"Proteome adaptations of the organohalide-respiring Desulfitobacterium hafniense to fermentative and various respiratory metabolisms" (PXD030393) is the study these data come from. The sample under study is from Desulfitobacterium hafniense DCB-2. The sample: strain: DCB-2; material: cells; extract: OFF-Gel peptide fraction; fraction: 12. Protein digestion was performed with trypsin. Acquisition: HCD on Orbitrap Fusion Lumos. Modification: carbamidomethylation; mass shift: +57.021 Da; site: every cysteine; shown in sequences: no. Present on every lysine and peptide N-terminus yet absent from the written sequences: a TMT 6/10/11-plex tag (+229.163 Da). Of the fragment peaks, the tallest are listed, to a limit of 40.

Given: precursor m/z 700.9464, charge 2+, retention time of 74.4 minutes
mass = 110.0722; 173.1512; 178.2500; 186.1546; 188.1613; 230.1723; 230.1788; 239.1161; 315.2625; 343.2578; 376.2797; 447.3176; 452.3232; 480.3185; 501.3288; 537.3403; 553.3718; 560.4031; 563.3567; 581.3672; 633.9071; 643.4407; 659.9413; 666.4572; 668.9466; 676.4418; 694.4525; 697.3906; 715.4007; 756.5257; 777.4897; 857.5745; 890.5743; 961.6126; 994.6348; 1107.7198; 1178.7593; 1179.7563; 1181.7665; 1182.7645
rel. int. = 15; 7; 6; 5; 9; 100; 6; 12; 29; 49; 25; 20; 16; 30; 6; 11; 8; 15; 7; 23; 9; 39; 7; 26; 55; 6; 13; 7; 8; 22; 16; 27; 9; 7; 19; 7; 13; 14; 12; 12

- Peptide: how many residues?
  It has 8 residues.

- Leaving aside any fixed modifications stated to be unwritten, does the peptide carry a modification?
  Modified: yes (oxidation on M5).

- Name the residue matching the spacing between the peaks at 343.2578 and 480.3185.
  Measured gap 137.0607 versus residue mass 137.0589: a match to histidine (H).

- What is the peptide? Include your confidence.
  1) LHTIM(+15.99)LAK, probability 99%

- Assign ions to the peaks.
  y1 +K = 376.2797, y2 +A = 447.3176, y3 +L = 560.4031, b1 +L = 343.2578, b2 +H = 480.3185, b3 +T = 581.3672, b4 +I = 694.4525, y4-CH4SO = 643.4407, y5-CH4SO = 756.5257, y6-CH4SO = 857.5745, y7-CH4SO = 994.6348, b3-H2O = 563.3567, b4-H2O = 676.4418, b5-CH4SO = 777.4897, b6-CH4SO = 890.5743, b7-CH4SO = 961.6126, a1 = 315.2625, a2 = 452.3232, a3 = 553.3718, a4 = 666.4572, precursor-CH4SO²⁺ = 668.9466, imm. H = 110.0722, cleaved tag = 230.1723

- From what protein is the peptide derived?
  YicC family protein (Dhaf_3896, B8FSC4), residues 159 to 166.

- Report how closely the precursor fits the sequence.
  Computed m/z 700.9386, giving +11.1 ppm error.

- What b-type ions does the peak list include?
  b1, b2, b3 and b4.